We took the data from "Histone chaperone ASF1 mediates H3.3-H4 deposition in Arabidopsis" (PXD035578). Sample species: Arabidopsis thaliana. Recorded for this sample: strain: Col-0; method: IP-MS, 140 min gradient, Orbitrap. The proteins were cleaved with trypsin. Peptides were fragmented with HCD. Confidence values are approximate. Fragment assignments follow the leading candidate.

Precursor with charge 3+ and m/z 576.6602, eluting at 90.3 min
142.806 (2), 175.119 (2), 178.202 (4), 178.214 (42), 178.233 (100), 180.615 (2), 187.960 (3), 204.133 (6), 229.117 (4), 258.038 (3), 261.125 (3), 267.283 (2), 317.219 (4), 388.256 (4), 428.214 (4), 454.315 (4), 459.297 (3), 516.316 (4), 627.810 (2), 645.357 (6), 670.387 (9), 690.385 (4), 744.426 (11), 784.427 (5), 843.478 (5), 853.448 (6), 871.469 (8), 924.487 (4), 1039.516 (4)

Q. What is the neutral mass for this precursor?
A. Using (m/z − 1.00728) × 3, the mass is 1726.959 Da.

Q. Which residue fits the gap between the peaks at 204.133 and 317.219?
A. The step is 113.086; leucine or isoleucine (L/I) has residue mass 113.084 and matches it.

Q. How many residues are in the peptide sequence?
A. 16 residues in total.

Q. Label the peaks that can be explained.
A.
744.426  y7
670.387  b6
871.469  b8
853.448  b8-H2O
204.133  y2
645.357  y6
784.427  b7
388.256  y4
454.315  b4
428.214  internal-VEQA
317.219  y3
516.316  y5

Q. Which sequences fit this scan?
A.
- RIALTDNSIVEQALGK (0.99)

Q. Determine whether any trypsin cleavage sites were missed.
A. The enzyme failed to cut after R1, giving a count of 1.